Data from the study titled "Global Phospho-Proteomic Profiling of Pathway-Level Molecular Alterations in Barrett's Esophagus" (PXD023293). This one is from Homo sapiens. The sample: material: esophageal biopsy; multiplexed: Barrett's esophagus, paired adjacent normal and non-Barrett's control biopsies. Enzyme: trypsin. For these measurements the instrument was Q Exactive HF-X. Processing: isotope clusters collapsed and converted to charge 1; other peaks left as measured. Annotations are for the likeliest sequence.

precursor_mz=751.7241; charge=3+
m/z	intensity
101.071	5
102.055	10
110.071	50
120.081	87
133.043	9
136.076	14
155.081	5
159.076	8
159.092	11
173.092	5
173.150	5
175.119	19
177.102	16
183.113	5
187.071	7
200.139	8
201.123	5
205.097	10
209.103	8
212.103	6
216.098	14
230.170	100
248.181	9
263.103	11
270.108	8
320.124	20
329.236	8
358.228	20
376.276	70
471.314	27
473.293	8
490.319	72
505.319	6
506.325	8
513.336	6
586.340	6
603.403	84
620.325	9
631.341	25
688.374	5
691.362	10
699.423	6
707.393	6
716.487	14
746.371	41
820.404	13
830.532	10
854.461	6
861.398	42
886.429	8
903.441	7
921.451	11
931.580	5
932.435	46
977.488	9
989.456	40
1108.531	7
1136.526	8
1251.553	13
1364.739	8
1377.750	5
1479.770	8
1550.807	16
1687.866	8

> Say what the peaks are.
376.276: y1+ +K[+229.1629]
490.319: y2+ +N
603.403: y3+ +L
716.487: y4+ +I
830.532: y5+ +N
931.580: y6+ +T
358.228: b1+ +[+229.1629]-Q
471.314: b2+ +L
631.341: b3+ +C[+57.0215]
746.371: b4+ +D
861.398: b5+ +N[+0.9840]
932.435: b6+ +A
989.456: b7+ +G
1136.526: b8+ +F
1251.553: b9+ +D
473.293: y2-NH3+
688.374: y11-NH3++
1108.531: a8+
155.081: internal-AT-H2O
159.076: internal-N[+0.9840]A-CO
173.092: internal-AT
177.102: internal-GF-CO
187.071: internal-N[+0.9840]A
205.097: internal-GF
216.098: internal-TN
263.103: internal-FD
320.124: internal-GFD
101.071: immonium Q
120.081: immonium F
133.043: immonium C(cam)
230.170: tag ion

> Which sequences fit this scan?
[+229.1629]-QLC[+57.0215]DN[+0.9840]AGFDATNILNK[+229.1629] - very strong, 99%

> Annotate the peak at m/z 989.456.
The ion b7+ accounts for m/z 989.456: the first 7 residues (QLCDNAG), charge 1+.

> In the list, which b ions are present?
b1, b2, b3, b4, b5, b6, b7, b8 and b9.